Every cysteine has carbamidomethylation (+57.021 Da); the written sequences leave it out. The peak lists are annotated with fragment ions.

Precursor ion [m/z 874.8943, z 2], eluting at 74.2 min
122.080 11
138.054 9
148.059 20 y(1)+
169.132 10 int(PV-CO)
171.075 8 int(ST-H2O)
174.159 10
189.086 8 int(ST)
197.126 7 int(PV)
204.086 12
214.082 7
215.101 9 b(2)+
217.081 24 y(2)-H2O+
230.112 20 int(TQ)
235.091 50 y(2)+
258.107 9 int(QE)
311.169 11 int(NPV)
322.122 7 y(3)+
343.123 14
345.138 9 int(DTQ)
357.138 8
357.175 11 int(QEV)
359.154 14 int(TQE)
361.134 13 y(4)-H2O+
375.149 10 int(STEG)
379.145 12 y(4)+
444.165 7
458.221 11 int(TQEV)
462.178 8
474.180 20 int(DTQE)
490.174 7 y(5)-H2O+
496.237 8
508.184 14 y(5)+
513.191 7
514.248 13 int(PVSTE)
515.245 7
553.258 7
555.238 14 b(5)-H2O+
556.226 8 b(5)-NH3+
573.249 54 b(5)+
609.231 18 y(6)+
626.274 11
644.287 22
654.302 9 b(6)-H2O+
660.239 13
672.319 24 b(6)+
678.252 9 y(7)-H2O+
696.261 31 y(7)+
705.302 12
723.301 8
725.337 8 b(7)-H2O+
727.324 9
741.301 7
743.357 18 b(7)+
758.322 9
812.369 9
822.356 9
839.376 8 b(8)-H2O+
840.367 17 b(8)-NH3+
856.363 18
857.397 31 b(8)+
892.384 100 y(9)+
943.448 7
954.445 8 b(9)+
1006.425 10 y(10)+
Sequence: VDTQEVANPVSTEGSSE, secure
Modified residues: none
Calculated mass: 1747.7748 Da
Bonds covered: 13 of 16
Neutral mass: 1747.774 Da
Residues whose order the peaks leave open: V1-D2, T3-E5

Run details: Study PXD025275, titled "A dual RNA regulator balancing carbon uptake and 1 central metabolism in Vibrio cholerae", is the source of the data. Source organism: Vibrio cholerae O1 biovar El Tor str. N16961. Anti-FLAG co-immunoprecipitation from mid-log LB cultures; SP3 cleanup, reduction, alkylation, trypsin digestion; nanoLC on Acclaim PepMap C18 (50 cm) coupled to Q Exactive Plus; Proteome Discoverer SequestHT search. Sample details: material: cell lysate immunoprecipitate; genotype: wild type with empty vector control; treatment: anti-FLAG pull-down; medium: LB; time: mid-log phase. Digested with trypsin. Which instrument and fragmentation? Q Exactive Plus and HCD.